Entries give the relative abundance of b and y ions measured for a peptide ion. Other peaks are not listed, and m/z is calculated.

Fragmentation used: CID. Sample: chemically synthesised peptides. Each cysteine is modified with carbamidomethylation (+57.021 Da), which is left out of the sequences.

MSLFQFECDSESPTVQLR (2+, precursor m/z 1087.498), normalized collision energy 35
332.164 (int. 11) [b3] 416.262 (int. 379) [y3] 479.232 (int. 53) [b4] 515.330 (int. 99) [y4] 566.286 (int. 61) [y10++] 607.291 (int. 97) [b5] 616.378 (int. 51) [y5] 646.301 (int. 27) [y11++]
710.822 (int. 42) [y12++] 713.430 (int. 1000) [y6] 754.359 (int. 98) [b6] 784.357 (int. 112) [y13++] 800.462 (int. 809) [y7] 848.386 (int. 86) [y14++] 883.402 (int. 165) [b7] 921.920 (int. 152) [y15++]
929.505 (int. 256) [y8] 1016.537 (int. 328) [y9] 1021.978 (int. 143) [y17++] 1043.432 (int. 507) [b8] 1131.564 (int. 252) [y10] 1158.459 (int. 137) [b9] 1245.491 (int. 66) [b10] 1291.595 (int. 332) [y11]
1374.534 (int. 254) [b11] 1420.637 (int. 295) [y12] 1461.566 (int. 288) [b12] 1558.619 (int. 31) [b13] 1567.706 (int. 226) [y13] 1659.667 (int. 51) [b14] 1695.764 (int. 80) [y14] 1758.735 (int. 183) [b15]
1842.833 (int. 10) [y15] 1886.794 (int. 64) [b16] 1955.917 (int. 6) [y16]

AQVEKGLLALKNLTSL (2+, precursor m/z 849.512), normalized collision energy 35
299.171 (int. 81) [b3] 320.182 (int. 43) [y3] 420.253 (int. 2) [b8++] 428.214 (int. 148) [b4] 430.266 (int. 8) [y8++] 433.266 (int. 24) [y4] 486.808 (int. 10) [y9++] 512.313 (int. 19) [b10++]
543.350 (int. 16) [y10++] 547.309 (int. 64) [y5] 556.309 (int. 94) [b5] 576.361 (int. 33) [b11++] 613.330 (int. 118) [b6] 633.382 (int. 183) [b12++] 635.908 (int. 143) [y12++] 675.404 (int. 764) [y6]
689.924 (int. 427) [b13++] 700.430 (int. 147) [y13++] 726.414 (int. 493) [b7] 740.448 (int. 756) [b14++] 749.964 (int. 292) [y14++] 783.964 (int. 639) [b15++] 788.488 (int. 508) [y7] 813.993 (int. 68) [y15++]
839.499 (int. 305) [b8] 859.525 (int. 303) [y8] 910.536 (int. 573) [b9] 972.609 (int. 390) [y9] 1023.620 (int. 1000) [b10] 1085.693 (int. 130) [y10] 1142.714 (int. 521) [y11] 1151.715 (int. 396) [b11]
1265.758 (int. 60) [b12] 1270.809 (int. 213) [y12] 1378.842 (int. 138) [b13] 1399.852 (int. 112) [y13] 1479.889 (int. 28) [b14] 1498.920 (int. 64) [y14] 1566.921 (int. 1) [b15]

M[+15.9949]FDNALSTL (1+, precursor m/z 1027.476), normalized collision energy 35
295.111 (int. 25) [b2] 410.138 (int. 75) [b3] 504.303 (int. 40) [y5] 524.181 (int. 44) [b4] 595.218 (int. 401) [b5] 618.346 (int. 68) [y6] 708.302 (int. 1000) [b6] 733.373 (int. 33) [y7]
795.334 (int. 255) [b7] 896.382 (int. 566) [b8]

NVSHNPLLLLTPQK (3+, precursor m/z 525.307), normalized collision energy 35
147.113 (int. 1) [y1] 186.616 (int. 26) [y3++] 214.119 (int. 28) [b2] 219.608 (int. 1) [b4++] 237.140 (int. 1) [y4++] 275.171 (int. 8) [y2] 276.630 (int. 3) [b5++] 293.682 (int. 9) [y5++]
301.151 (int. 1) [b3] 325.156 (int. 20) [b6++] 350.224 (int. 86) [y6++] 372.224 (int. 145) [y3] 381.698 (int. 261) [b7++] 463.308 (int. 2) [y8++] 473.272 (int. 565) [y4] 494.782 (int. 1000) [b9++]
511.834 (int. 9) [y9++] 551.324 (int. 454) [b10++] 552.253 (int. 374) [b5] 586.356 (int. 513) [y5] 601.848 (int. 164) [b11++] 637.385 (int. 4) [y11++] 649.305 (int. 11) [b6] 650.375 (int. 5) [b12++]
680.901 (int. 100) [y12++] 699.440 (int. 382) [y6] 714.404 (int. 155) [b13++] 730.435 (int. 8) [y13++] 762.389 (int. 144) [b7] 812.524 (int. 294) [y7] 875.473 (int. 144) [b8] 925.608 (int. 1) [y8]
988.557 (int. 37) [b9] 1022.661 (int. 1) [y9] 1101.641 (int. 6) [b10] 1136.704 (int. 1) [y10] 1202.689 (int. 9) [b11] 1299.742 (int. 1) [b12]

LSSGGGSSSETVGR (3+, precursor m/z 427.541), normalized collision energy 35
166.108 (int. 5) [y3++] 175.119 (int. 218) [y1] 201.123 (int. 1000) [b2] 216.632 (int. 51) [y4++] 232.140 (int. 211) [y2] 281.153 (int. 21) [y5++] 288.155 (int. 24) [b3] 324.669 (int. 57) [y6++]
331.209 (int. 162) [y3] 345.177 (int. 55) [b4] 368.185 (int. 73) [y7++] 402.198 (int. 98) [b5] 432.257 (int. 106) [y4] 459.220 (int. 58) [b6] 468.723 (int. 11) [y10++] 497.233 (int. 38) [y11++]
540.749 (int. 259) [y12++] 546.252 (int. 73) [b7] 561.299 (int. 81) [y5] 584.265 (int. 45) [y13++] 633.284 (int. 84) [b8] 648.331 (int. 25) [y6] 720.316 (int. 12) [b9] 735.363 (int. 3) [y7]
849.358 (int. 24) [b10] 950.406 (int. 2) [b11]